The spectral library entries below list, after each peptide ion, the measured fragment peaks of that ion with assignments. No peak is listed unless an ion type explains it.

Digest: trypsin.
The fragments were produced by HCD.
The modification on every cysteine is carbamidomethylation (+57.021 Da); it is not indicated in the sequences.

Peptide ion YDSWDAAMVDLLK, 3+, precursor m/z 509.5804
129.102 29 y1-H2O
130.087 25 y1-NH3
136.076 100 Imm-Y
147.113 42 y1
159.078 10 DA-CO internal
159.092 43 Imm-W
175.073 7 DS-CO internal
175.090 16 AM-CO internal
187.072 9 DA internal
187.144 8 y3^2+
201.123 19 DL-CO internal
203.067 6 DS internal
203.085 12 AM internal
203.122 22 MV-CO internal
215.102 13 VD internal
229.118 24 DL internal
231.115 14 MV internal
242.185 5 y2-H2O
246.124 22 SW-CO internal
251.103 20 a2
258.110 11 DAA internal
260.198 46 y2
274.120 20 SW internal
279.098 31 b2
302.113 13 WD internal
328.187 34 VDL internal
342.204 9 DLL internal
346.143 43 MVD internal
366.131 15 b3
373.280 30 y3
389.146 29 DSW internal
459.228 15 MVDL internal
488.308 52 y4
504.175 8 DSWD internal
524.214 7 a4
534.200 6 b4-H2O
552.202 7 b4
587.377 74 y5
649.229 9 b5-H2O
667.234 18 b5
718.417 56 y6
789.452 26 y7
860.498 7 y8
975.509 7 y9
Confidence: high

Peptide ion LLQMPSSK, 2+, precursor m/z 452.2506
70.066 16 Imm-P
84.045 10 Imm-Q-NH3
84.081 13 Imm-K-NH3
86.097 100 Imm-L/I
101.071 7 Imm-Q
101.108 1 Imm-K
104.053 4 Imm-M
129.102 18 y1-H2O
130.086 12 y1-NH3
147.113 23 y1
199.180 10 a2
227.175 2 b2
234.145 3 y2
330.163 2 y6-H2O^2+
400.218 1 y4-H2O
418.224 6 y4
549.269 3 y5
677.331 2 y6
790.407 4 y7
Confidence: fairly high

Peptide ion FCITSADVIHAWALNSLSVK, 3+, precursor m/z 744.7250
159.092 9 Imm-W
215.139 26 y4-NH3^2+
246.180 14 y2
274.104 9 SAD internal
280.112 26 a2
286.140 8 ADV internal
299.171 16 ALN internal
308.107 100 b2
315.167 8 LNS internal
333.215 19 y3
373.173 8 SADV internal
375.150 19 TSAD internal
421.192 11 b3
446.297 9 y4
533.329 8 y5
613.341 23 y11^2+
647.377 13 y6
760.456 13 y7
812.442 9 y15^2+
831.493 27 y8
855.966 19 y16^2+
897.979 8 y17-NH3^2+
906.488 48 y17^2+
954.523 8 y18-NH3^2+
963.029 36 y18^2+
1017.573 43 y9
1043.043 7 y19^2+
1088.613 39 y10
1225.671 48 y11
1338.752 19 y12
Confidence: high

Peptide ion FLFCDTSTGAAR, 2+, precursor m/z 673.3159
101.072 6 GA-CO internal
112.088 2 Imm-R-NH3
115.087 2 AA-CO internal
120.081 100 Imm-F
129.066 2 GA internal
133.043 5 Imm-C(cam)
143.082 2 AA internal
158.093 3 y1-NH3
175.119 18 y1
217.082 2 DT internal
233.165 61 a2
246.156 3 y2
261.160 32 b2
276.065 5 CD internal
280.112 3 FC-CO internal
308.108 7 FC internal
317.193 2 y3
374.214 6 y4
377.114 3 CDT internal
408.228 3 b3
423.135 4 FCD internal
460.698 2 y9-H2O^2+
469.703 4 y9^2+
475.262 7 y5
524.180 2 FCDT internal
543.237 4 y10^2+
562.296 15 y6
663.343 28 y7
760.354 4 y8-H2O
778.370 35 y8
920.386 2 y9-H2O
938.400 41 y9
1085.469 41 y10
Confidence: high